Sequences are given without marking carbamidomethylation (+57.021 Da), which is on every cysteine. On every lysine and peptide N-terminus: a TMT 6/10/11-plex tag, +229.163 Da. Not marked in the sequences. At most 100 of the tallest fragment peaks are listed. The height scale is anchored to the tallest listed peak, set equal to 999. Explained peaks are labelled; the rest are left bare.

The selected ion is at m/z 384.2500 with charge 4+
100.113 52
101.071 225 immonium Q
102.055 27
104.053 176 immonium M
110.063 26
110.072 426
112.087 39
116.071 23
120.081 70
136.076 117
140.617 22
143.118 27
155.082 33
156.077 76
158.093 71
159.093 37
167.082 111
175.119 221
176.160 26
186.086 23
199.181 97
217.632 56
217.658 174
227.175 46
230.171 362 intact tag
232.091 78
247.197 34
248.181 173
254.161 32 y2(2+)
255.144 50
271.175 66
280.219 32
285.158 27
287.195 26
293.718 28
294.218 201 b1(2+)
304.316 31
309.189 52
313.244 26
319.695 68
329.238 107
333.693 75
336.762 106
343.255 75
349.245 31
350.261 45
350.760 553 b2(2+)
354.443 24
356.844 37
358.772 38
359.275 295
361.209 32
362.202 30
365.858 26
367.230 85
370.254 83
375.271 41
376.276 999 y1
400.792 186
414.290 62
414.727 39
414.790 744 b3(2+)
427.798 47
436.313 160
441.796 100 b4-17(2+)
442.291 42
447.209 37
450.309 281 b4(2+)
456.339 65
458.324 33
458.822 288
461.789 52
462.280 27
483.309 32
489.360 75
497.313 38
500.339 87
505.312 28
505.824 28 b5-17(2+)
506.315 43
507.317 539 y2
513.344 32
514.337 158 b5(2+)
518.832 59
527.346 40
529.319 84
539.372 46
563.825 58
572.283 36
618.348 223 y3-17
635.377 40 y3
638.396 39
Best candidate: KLQAQMK
Estimated confidence: 99%
Modified residues: only the fixed ones
Error: +1.8 ppm
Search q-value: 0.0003
Neutral mass: 1532.971 Da

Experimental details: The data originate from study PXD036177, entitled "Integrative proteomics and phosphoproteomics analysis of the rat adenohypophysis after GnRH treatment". This one is from Rattus norvegicus. Recorded for this sample: material: adenohypophysis; multiplexed conditions: negative control and GnRH (gonadorelin) treated. Enzyme used for proteolysis: trypsin. The mass spectrometer used was Q Exactive HF, with HCD as the fragmentation method.